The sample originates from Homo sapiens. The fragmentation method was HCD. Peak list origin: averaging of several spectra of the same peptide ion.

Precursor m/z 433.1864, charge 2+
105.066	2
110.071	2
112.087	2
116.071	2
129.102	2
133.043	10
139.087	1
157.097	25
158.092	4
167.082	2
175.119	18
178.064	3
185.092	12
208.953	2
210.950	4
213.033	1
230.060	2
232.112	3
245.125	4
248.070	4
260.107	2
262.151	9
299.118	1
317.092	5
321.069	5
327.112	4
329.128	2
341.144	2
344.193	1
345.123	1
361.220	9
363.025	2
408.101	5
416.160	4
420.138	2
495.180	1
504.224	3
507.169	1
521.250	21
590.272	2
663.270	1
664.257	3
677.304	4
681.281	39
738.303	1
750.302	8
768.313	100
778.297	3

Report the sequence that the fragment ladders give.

Taking the precursor at m/z 433.1864 with its charge of 2+, we get a neutral mass of 864.358 Da.

The y-ion series, read from the C-terminus, with a start of 19.018 (water plus a proton):
y1 175.119: +156.101 = R
y2 262.151: +87.032 = S
y3 361.220: +99.069 = V
y? 521.250: +160.030 = a gap, perhaps C + G
y? 681.281: +160.031 = a gap, perhaps C + G
y? 768.313: +87.032 = S
Intact peptide (MH+) less the final y ion: 97.05 = P

We read the b series from the N-terminus, starting from a proton (1.007):
b2 185.092: +184.085 = a gap, perhaps P + S
b? 345.123: +160.031 = a gap, perhaps C + G

These singly charged ions give only part of the sequence: PS<gap 160.031><gap 160.030>VSR.

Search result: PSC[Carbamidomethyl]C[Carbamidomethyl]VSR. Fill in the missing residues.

The gap of 160.031 is C[Carbamidomethyl], calculated 160.031.
The gap of 160.030 is C[Carbamidomethyl], calculated 160.031.
The whole peptide comes to 864.358 Da, against 864.358 measured.

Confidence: confident, 99%
Peak identities:
  175.119 y1
  262.151 y2
  361.220 y3
  521.250 y4
  681.281 y5
  341.144 y5^2
  768.313 y6
  185.092 b2
  345.123 b3
  158.092 y1-NH3
  245.125 y2-NH3
  344.193 y3-NH3
  504.224 y4-NH3
  663.270 y5-H2O
  664.257 y5-NH3
  750.302 y6-H2O
  167.082 b2-H2O
  327.112 b3-H2O
  157.097 a2
  230.060 int(SC[Carbamidomethyl]-H2O)
  232.112 int(C[Carbamidomethyl]V-CO)
  248.070 int(SC[Carbamidomethyl])
  260.107 int(C[Carbamidomethyl]V)
  321.069 int(C[Carbamidomethyl]C[Carbamidomethyl])
  408.101 int(SC[Carbamidomethyl]C[Carbamidomethyl])
  420.138 int(C[Carbamidomethyl]C[Carbamidomethyl]V)
  507.169 int(SC[Carbamidomethyl]C[Carbamidomethyl]V)
  112.087 immonium R-NH3
  133.043 immonium C(cam)